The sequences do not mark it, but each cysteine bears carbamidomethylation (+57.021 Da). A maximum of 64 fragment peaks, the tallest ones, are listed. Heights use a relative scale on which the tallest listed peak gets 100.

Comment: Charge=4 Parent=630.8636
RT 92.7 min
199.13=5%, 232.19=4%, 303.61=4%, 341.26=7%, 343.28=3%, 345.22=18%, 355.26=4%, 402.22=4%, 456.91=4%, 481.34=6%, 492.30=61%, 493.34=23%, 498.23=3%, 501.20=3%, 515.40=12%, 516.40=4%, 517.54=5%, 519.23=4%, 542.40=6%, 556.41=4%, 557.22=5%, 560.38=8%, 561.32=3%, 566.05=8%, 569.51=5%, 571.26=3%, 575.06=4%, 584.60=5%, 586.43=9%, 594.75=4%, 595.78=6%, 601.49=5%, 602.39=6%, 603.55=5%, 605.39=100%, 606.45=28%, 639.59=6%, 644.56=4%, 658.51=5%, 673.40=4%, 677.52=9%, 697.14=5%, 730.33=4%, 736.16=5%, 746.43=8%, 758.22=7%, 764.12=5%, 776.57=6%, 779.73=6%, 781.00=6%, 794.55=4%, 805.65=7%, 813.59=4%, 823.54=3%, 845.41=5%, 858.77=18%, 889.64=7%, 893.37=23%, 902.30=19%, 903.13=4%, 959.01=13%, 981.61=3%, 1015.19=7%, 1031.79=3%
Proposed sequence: FDRPFLIAAVLKDTQSIIFLGR (prob. 99%)
Chemical formula: C119H190N30O30
Calculated mass: 2519.4264 Da
Precursor mass error: -0.4 ppm
Intensity explained: 60%
Bonds covered: 11 of 21
Precursor neutral mass: 2519.425 Da
Assigned peaks:
- 232.19: y2+
- 345.22: y3+
- 402.22: b3-NH3+
- 492.30: y4+
- 493.34: y4+ isotope
- 515.40: y14-H2O+++ or y14-NH3+++
- 566.05: b10++
- 605.39: y5+
- 606.45: y5+ isotope
- 677.52: b12-H2O++ or b18+++
- 776.57: b6+
- 781.00: y14++
- 794.55: b14++
- 805.65: y7+
- 858.77: b15++
- 889.64: b7+
- 902.30: b16++
- 959.01: b17++
- 1015.19: b18++

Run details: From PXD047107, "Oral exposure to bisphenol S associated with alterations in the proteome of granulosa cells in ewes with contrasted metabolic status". Organism(s): Ovis aries. The study examines how chronic oral bisphenol S exposure (0 or 50 µg/kg/day) affects the granulosa cell proteome of ewes on restricted or well-fed diets, in a 2x2 design with 4 pooled biological replicates per group. Conditions of this sample: strain: Ile-de-France; material: granulosa cells from preovulatory follicles; fraction: gel band 2. Cleaved with trypsin. The instrument in this experiment was LTQ Orbitrap Velos. Fragment m/z values are accurate only to about 0.5.